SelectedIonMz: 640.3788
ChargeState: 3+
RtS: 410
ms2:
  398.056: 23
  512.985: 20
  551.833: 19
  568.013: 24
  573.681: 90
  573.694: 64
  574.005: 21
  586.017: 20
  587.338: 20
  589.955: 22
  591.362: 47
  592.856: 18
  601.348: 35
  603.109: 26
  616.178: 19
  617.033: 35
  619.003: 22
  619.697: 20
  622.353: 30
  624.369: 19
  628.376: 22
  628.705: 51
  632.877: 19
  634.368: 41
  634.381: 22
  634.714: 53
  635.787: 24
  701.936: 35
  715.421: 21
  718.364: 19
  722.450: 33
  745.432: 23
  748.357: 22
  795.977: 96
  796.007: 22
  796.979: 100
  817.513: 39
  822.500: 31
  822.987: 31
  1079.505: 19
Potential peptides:
  AEKTSGSSIKIVKVSKKE (confidence 90%)
Mass error: +2.4 ppm
Intensity explained: 27%
Cleavages seen: 6 of 17
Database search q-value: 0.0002
Protein match: ATP synthase F(1) complex subunit epsilon, mitochondrial (Atp5f1e, P56382)
Residues: 35-52
Taxon: Mus musculus
Stretches of unproven order: A1-K3, T4-S5, G6-S8, I9-I11, K13-K16, K17-E18
What each peak is:
817.51  y7
701.94  y13++
795.98  y15++
748.36  b8
601.35  b12++
822.50  b16++
634.37  p-H2O+++
634.71  p-NH3+++

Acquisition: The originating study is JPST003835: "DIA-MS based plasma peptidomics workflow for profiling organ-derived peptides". The biological source of the sample is Mus musculus. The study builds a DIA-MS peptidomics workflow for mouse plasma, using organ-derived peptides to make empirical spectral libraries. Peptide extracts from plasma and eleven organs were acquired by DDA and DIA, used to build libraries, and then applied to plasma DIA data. Recorded for this sample: material: liver; extract: endogenous peptide extract. Sample preparation did not include digestion with a protease. Recorded on timsTOF HT.